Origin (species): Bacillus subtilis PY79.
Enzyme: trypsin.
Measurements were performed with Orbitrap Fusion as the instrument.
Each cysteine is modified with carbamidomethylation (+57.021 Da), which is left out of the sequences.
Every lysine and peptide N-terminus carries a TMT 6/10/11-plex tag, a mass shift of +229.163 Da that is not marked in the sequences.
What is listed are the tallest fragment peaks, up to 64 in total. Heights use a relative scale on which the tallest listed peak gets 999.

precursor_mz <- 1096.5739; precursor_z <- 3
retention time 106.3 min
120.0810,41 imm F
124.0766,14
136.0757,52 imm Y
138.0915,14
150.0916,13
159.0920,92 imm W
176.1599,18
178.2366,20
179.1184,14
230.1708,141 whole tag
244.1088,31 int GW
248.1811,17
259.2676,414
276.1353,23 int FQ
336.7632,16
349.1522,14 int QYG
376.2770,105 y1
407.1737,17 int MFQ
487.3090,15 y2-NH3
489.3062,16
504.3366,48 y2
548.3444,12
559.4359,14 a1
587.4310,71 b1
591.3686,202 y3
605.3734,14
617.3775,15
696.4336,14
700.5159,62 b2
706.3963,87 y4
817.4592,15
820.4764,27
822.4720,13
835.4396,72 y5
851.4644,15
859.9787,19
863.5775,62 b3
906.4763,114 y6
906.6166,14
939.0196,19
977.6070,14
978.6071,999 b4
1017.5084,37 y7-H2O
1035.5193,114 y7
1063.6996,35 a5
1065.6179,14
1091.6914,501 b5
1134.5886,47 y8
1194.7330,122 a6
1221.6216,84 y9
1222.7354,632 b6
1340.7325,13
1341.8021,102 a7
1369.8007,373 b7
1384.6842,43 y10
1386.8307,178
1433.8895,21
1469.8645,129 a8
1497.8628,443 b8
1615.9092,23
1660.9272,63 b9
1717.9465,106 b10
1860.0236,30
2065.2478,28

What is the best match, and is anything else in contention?
KLYDLMFQYGWYSVEAEDSQK
Confidence in the match: 90%

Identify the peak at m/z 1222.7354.
The ion observed at m/z 1222.7354 is b6. It represents the first 6 residues (KLYDLM), charge 1+.

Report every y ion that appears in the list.
y1, y2, y3, y4, y5, y6, y7, y8, y9 and y10.

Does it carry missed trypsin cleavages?
The chain stayed uncut after K1, which makes 1.